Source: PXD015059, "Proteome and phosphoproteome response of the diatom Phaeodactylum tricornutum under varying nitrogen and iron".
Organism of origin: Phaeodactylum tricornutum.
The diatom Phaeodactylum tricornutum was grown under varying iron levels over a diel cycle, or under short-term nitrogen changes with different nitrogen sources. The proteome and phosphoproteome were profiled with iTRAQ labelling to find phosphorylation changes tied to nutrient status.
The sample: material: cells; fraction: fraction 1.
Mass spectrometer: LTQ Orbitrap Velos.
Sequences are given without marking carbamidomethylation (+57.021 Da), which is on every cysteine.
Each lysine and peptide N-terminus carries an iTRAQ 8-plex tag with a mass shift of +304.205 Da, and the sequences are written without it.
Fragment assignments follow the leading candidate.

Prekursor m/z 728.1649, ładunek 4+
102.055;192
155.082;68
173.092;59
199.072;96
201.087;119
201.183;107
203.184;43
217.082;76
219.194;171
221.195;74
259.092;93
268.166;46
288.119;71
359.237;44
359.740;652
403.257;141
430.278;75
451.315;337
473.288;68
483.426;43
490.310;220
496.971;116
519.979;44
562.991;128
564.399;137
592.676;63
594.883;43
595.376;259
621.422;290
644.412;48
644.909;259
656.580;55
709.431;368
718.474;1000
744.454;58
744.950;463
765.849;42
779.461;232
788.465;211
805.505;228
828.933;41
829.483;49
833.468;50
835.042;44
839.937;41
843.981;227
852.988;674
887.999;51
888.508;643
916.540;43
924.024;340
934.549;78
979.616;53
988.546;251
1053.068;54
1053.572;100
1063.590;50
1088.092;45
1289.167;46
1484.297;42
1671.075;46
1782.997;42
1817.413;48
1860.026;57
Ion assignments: 102.055: immonium E, 155.082: int PG, 173.092: int EA-CO, 199.072: int SE-H2O, 201.087: int EA, 217.082: int SE, 259.092: int EE, 268.166: int PGL, 288.119: int EAS, 359.740: y4 2+, 403.257: y5 2+, 451.315: y1, 490.310: b3 2+, 564.399: y2, 595.376: b5 2+, 621.422: y3, 644.909: b6 2+, 709.431: b7 2+, 718.474: y4, 744.950: b8 2+, 779.461: b9-H2O 2+, 788.465: b9 2+, 805.505: y5, 843.981: b10-H2O 2+, 852.988: b10 2+, 888.508: b11 2+, 916.540: y6-H2O, 924.024: b12 2+, 934.549: y6, 979.616: b3, 988.546: b13 2+, 1053.068: b14 2+, 1053.572: b14 2+ M+1, 1063.590: y7
Peptide candidates: {"KNQPLVEASEAAEESPGLK": "very high"}
Mods: only the fixed ones | Elemental formula: C106[13C]21H213N32[15N]3O41 | Error: +1.1 ppm | Share of listed intensity explained: 82% | Bonds covered: 15 of 18 | Neutral mass: 2908.630 Da | Order not shown by the fragments: K1-Q3, P4-L5